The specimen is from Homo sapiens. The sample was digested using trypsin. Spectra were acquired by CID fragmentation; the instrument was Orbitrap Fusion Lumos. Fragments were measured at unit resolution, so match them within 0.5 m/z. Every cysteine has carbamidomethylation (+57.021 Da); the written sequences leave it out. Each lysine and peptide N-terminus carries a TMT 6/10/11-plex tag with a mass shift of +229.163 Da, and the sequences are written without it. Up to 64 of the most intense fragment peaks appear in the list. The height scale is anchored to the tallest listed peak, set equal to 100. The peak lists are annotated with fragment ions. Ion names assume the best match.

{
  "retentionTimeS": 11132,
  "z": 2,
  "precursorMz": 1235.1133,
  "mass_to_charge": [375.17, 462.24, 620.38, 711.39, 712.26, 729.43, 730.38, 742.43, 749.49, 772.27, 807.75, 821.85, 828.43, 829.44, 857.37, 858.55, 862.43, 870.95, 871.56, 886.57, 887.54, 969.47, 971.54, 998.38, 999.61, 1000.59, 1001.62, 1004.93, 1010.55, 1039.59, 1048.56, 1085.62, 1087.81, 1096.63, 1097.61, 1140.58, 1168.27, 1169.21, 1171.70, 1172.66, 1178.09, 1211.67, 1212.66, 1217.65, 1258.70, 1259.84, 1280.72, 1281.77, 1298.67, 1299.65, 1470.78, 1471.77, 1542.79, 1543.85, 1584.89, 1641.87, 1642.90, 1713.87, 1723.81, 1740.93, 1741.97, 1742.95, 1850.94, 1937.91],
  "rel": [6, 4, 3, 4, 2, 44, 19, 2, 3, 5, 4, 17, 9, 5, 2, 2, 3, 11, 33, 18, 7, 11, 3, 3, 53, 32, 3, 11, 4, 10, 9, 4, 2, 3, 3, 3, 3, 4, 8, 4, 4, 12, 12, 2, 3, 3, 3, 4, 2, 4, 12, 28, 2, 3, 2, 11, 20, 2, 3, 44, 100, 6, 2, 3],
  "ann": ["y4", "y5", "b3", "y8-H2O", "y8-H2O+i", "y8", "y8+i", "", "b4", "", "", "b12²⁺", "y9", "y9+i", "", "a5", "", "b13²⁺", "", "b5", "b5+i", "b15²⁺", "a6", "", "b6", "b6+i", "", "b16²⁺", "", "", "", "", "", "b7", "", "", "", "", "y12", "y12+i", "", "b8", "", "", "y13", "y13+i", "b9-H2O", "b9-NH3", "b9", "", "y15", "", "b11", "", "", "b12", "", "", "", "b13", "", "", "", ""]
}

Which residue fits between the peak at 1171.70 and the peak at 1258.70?
The gap comes to 87.00. The residue that fits is serine (S), residue mass 87.03.

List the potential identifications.
FNEEHIPDSPFVVPVASPSGD
Match confidence: 99%

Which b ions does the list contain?
b3, b4, b5, b6, b7, b8, b9, b11, b12, b13, b15 and b16.

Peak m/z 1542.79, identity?
Assignment for m/z 1542.79: b11, i.e. the first 11 residues (FNEEHIPDSPF), charge 1+.